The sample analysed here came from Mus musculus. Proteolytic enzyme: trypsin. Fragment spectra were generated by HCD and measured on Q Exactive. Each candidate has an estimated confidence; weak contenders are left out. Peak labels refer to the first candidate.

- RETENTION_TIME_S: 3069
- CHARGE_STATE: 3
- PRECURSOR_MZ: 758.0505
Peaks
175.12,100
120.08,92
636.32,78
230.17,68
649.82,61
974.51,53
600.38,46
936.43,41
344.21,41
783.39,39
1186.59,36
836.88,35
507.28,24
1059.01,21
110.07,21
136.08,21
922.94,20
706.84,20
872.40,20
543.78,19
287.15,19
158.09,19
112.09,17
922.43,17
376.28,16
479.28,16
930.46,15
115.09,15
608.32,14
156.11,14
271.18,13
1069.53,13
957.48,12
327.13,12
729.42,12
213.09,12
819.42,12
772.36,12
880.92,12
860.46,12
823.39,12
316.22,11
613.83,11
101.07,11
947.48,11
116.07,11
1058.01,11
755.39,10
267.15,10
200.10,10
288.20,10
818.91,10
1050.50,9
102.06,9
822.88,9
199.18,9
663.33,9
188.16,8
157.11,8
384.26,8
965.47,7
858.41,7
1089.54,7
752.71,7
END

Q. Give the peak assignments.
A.
* 175.12 = y(1) +R
* 288.20 = y(2) +I
* 600.38 = y(5) +AQL
* 729.42 = y(6) +E
* 860.46 = y(7) +M
* 974.51 = y(8) +N
* 1089.54 = y(9) +D
* 1186.59 = y(10) +P
* 818.91 = y(13)^2 +FFR
* 344.21 = b(1) +[+229.1629]-N
* 507.28 = b(2) +Y
* 636.32 = b(3) +E
* 783.39 = b(4) +F
* 930.46 = b(5) +F
* 543.78 = b(6)^2 +R
* 649.82 = b(8)^2 +PD
* 706.84 = b(9)^2 +N
* 772.36 = b(10)^2 +M
* 836.88 = b(11)^2 +E
* 872.40 = b(12)^2 +A
* 936.43 = b(13)^2 +Q
* 157.11 = y(1)-H2O
* 158.09 = y(1)-NH3
* 271.18 = y(2)-NH3
* 384.26 = y(3)-NH3
* 957.48 = y(8)-NH3
* 1069.53 = b(6)-NH3
* 316.22 = a(1)
* 479.28 = a(2)
* 608.32 = a(3)
* 755.39 = a(4)
* 200.10 = int AQ
* 213.09 = int PD
* 327.13 = int PDN
* 101.07 = immonium Q
* 102.06 = immonium E
* 112.09 = immonium R-NH3
* 120.08 = immonium F
* 136.08 = immonium Y
* 230.17 = cleaved tag
* 819.42 = y(13)^2 M+1

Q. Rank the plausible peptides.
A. [+229.1629]-NYEFFRPDNMEAQLIR
Confidence in the match: 99%

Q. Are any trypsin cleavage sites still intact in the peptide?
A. Missed cleavages: none.

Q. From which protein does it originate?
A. 6-phosphofructo-2-kinase/fructose-2,6-bisphosphatase 1 (Pfkfb1, P70266), residues 90 to 105.